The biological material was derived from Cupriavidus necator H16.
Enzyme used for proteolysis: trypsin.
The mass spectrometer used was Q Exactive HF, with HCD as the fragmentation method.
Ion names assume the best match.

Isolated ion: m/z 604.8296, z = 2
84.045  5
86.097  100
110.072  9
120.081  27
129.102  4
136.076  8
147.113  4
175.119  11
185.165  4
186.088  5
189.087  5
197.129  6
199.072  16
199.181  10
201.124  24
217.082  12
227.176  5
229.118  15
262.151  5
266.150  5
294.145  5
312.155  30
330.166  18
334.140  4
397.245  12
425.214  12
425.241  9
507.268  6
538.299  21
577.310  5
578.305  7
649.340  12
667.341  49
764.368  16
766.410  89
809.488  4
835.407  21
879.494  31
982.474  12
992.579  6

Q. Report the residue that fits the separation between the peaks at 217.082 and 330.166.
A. Peak-to-peak difference 113.084; matches leucine or isoleucine (L/I), residue mass 113.084.

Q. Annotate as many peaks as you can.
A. 175.119 y(1) | 262.151 y(2) | 425.214 y(3) | 538.299 y(4) | 667.341 y(5) | 766.410 y(6) | 879.494 y(7) | 992.579 y(8) | 217.082 b(2) | 330.166 b(3) | 199.072 b(2)-18 | 312.155 b(3)-18 | 425.241 b(4)-18 | 189.087 a(2) | 199.181 LI-28 internal | 201.124 SL internal | 227.176 LI internal | 229.118 VE internal | 84.045 imm. E-18 | 86.097 imm. L/I | 136.076 imm. Y

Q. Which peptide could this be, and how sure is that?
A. ESLIVELYSR
Estimated probability: 99%